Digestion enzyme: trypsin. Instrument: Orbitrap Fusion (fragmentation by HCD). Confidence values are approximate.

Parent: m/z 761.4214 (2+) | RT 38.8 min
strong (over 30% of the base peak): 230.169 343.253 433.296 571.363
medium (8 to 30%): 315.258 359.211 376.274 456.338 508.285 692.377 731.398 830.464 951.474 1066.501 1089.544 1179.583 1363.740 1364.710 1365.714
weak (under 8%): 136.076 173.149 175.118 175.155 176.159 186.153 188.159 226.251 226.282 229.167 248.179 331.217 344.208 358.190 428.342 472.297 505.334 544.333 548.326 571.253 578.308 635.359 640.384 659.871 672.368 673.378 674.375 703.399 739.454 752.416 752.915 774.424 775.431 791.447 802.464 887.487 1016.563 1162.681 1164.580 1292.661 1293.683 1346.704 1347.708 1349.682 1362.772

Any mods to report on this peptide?
Yes, record a TMT 6/10/11-plex tag on the N-terminus, carbamidomethylation on C4 and a TMT 6/10/11-plex tag on K10.

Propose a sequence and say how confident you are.
[TMT6plex]-IIDC[Carbamidomethyl]VGSDGK[TMT6plex] (confidence 99%)

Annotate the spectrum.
{"y(1)+": 376.27, "y(2)+": 433.30, "y(3)+": 548.33, "y(4)+": 635.36, "y(5)+": 692.38, "y(6)+": 791.45, "y(7)+": 951.47, "y(8)+": 1066.50, "y(9)+": 1179.58, "b(1)+": 343.25, "b(2)+": 456.34, "b(3)+": 571.36, "b(4)+": 731.40, "b(5)+": 830.46, "b(6)+": 887.49, "b(8)+": 1089.54, "y(5)-H2O+": 674.38, "y(6)-NH3+": 774.42, "a(1)+": 315.26, "a(2)+": 428.34, "a(4)+": 703.40, "a(5)+": 802.46, "parent-H2O++": 752.42, "parent-NH3++": 752.92, "tag ion": 230.17}

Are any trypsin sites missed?
No, none.

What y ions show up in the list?
y1, y2, y3, y4, y5, y6, y7, y8 and y9.

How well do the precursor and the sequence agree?
The calculated m/z is 761.4210, so the error is +0.5 ppm.

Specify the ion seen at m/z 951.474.
m/z: 951.474 | Ion: y(7)+ | Description: the last 7 residues (CVGSDGK), charge 1+